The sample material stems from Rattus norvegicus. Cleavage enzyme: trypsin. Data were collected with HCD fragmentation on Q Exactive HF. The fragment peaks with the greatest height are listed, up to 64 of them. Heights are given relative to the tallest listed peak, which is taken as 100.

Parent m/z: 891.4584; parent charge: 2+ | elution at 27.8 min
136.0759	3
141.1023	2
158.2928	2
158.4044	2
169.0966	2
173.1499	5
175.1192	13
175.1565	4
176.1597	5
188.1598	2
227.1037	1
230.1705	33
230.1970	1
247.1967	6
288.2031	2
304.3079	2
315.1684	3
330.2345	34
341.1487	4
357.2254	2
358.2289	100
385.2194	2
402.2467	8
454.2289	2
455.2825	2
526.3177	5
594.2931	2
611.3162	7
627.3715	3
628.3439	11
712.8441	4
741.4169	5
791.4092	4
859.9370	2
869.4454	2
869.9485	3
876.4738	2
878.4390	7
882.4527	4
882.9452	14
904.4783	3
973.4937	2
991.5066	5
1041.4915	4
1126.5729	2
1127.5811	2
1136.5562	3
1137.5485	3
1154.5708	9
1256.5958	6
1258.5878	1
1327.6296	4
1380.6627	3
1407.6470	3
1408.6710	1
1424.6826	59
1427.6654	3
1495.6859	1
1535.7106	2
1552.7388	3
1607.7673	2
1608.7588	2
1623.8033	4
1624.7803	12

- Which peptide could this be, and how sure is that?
  (tmt)-QPATNYSYPENIR
Chance of being right: 99%
Other possibilities: n/a

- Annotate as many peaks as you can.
  y1 at 175.1192; y2 at 288.2031; y3 at 402.2467; y5 at 628.3439; y6 at 791.4092; y7 at 878.4390; y8 at 1041.4915; y10 at 1256.5958; y11 at 1327.6296; y12 at 1424.6826; y12²⁺ at 712.8441; b1 at 358.2289; b2 at 455.2825; b3 at 526.3177; b4 at 627.3715; b5 at 741.4169; b6 at 904.4783; b7 at 991.5066; b8 at 1154.5708; b10 at 1380.6627; y3-NH3 at 385.2194; y5-NH3 at 611.3162; y12-NH3 at 1407.6470; b7-H2O at 973.4937; b8-H2O at 1136.5562; b8-NH3 at 1137.5485; a1 at 330.2345; a6 at 876.4738; a8 at 1126.5729; prec-H2O²⁺ at 882.4527; prec-NH3²⁺ at 882.9452; internal PA-CO at 141.1023; internal PA at 169.0966; internal PE at 227.1037; internal PEN at 341.1487; internal PENI at 454.2289; Imm-Y at 136.0759; cleaved tag at 230.1705; a8 13C at 1127.5811

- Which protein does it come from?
  A-kinase anchor protein SPHKAP (Sphkap, P0C6C0), residues 315 to 327.

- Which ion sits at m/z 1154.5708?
  The peak at m/z 1154.5708 belongs to b8, i.e. the first 8 residues (QPATNYSY), charge 1+.